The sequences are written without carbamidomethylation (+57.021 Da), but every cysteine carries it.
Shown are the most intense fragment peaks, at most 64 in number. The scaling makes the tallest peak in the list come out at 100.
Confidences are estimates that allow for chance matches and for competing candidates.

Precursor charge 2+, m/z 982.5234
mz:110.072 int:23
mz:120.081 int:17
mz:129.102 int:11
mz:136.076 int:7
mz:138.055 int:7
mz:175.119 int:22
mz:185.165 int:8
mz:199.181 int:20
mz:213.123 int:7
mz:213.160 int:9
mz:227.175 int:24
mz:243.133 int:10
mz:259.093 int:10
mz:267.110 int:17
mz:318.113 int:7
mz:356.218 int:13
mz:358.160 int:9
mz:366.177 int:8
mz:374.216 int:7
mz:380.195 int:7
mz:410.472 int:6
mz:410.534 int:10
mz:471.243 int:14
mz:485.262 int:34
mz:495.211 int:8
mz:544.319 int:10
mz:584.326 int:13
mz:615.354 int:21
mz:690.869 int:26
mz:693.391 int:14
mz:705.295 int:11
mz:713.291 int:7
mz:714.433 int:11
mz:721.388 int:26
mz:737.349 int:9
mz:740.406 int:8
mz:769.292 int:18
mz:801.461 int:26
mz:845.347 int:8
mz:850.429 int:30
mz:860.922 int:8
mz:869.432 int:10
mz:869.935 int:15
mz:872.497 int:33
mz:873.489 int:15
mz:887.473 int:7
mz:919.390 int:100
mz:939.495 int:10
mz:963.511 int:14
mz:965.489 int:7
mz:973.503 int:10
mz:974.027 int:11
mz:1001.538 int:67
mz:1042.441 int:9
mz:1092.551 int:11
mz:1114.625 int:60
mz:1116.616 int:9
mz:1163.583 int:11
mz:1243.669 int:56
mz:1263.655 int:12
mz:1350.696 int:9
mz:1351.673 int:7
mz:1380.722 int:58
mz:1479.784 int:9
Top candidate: unassigned
Neutral mass: 1963.032 Da

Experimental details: Origin (species): Dreissena rostriformis bugensis. Digestive gland lysed in urea/thiourea/CHAPS buffer, sonicated, reduced, alkylated and trypsin-digested in solution; nano-LC on PepMap C18 (50 cm) with 170 min gradient; Q Exactive HF-X data-dependent acquisition, top 15. Experimental condition: material: digestive gland. Peptides were generated by digestion with trypsin. Spectra were acquired on Q Exactive HF-X.